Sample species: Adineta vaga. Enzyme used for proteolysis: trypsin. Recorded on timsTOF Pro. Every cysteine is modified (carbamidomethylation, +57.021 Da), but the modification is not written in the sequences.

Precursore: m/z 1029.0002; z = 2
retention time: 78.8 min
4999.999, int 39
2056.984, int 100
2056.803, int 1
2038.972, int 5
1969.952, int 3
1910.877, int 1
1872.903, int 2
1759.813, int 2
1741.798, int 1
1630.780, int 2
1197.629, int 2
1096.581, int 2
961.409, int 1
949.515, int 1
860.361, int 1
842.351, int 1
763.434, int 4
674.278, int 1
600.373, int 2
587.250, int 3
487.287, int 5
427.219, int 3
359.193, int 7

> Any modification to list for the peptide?
No modification to report.

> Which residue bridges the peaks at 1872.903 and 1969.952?
With a residue mass of 97.053, proline (P) matches the gap of 97.049.

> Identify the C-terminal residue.
Lysine, i.e. K.

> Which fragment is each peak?
ion	m/z
y3	359.193
y4	487.287
y5	600.373
y6	763.434
y7	949.515
y8	1096.581
y9	1197.629
y12	1630.780
y13	1759.813
y14	1872.903
y15	1969.952
b4	427.219
b5	587.250
b6	674.278
b7	860.361
b8	961.409
b15	1910.877
y13-18	1741.798
b7-18	842.351
p	2056.984

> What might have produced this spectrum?
SPLECSWTFWYLKPDK, 99%

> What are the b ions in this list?
b4, b5, b6, b7, b8 and b15.

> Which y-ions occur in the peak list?
y3, y4, y5, y6, y7, y8, y9, y12, y13, y14 and y15.